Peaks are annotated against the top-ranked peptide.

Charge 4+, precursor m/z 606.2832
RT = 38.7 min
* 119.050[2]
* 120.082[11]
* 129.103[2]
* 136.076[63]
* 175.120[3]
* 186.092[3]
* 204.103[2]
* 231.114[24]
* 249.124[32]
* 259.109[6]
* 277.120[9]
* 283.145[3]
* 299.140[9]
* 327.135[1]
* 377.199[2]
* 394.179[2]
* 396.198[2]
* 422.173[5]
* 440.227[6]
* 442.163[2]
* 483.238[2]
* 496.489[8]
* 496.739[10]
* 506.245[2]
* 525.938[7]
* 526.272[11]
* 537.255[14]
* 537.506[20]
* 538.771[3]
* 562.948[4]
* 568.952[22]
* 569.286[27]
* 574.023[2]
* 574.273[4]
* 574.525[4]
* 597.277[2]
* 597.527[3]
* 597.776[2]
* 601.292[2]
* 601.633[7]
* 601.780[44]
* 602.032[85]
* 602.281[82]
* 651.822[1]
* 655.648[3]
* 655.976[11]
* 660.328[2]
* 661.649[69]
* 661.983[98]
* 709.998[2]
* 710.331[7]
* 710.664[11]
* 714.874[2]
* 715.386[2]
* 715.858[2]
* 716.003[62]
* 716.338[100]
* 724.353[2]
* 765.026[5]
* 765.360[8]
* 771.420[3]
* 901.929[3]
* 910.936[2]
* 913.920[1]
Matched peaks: 120.082 -> immonium F; 136.076 -> immonium Y; 175.120 -> y1; 249.124 -> a2; 259.109 -> b2-H2O; 277.120 -> b2; 299.140 -> internal YY-CO; 327.135 -> internal YY; 377.199 -> y3; 396.198 -> y6++; 422.173 -> b3-H2O; 440.227 -> y10+++; 442.163 -> internal YYD; 483.238 -> y11+++; 496.489 -> y15++++; 496.739 -> y15++++ isotope; 506.245 -> y4; 525.938 -> y12+++; 526.272 -> y12+++ isotope; 537.255 -> y16++++; 537.506 -> y16++++ isotope; 538.771 -> y8++; 568.952 -> y13+++; 569.286 -> y13+++ isotope; 574.023 -> y17++++; 574.273 -> y17++++ isotope; 574.525 -> y17++++ 2nd isotope; 601.780 -> p-H2O++++; 602.032 -> p-NH3++++; 602.281 -> p-NH3++++ isotope; 661.649 -> y15+++; 661.983 -> y15+++ isotope; 716.003 -> y16+++; 716.338 -> y16+++ isotope; 724.353 -> y11++; 765.026 -> y17+++; 765.360 -> y17+++ isotope; 901.929 -> y14-NH3++
Possible identities:
  EFYYDEKEIEREREEMAR 0.99
Theoretical neutral mass: 2421.0907 Da
Precursor error: +5.4 ppm
Intensity explained: 89%
Bond coverage: 12 of 17
Protein match: V-type proton ATPase subunit C 2 (ATP6V1C2, Q8NEY4)
Neutral mass: 2421.104 Da
Order not fixed by the main ion series: Y4-D5, I9-E10, R11-E12, R13-E14, M16-A17

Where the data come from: Organism(s): Homo sapiens. The protein sample was treated with trypsin for digestion. Fragmentation = HCD.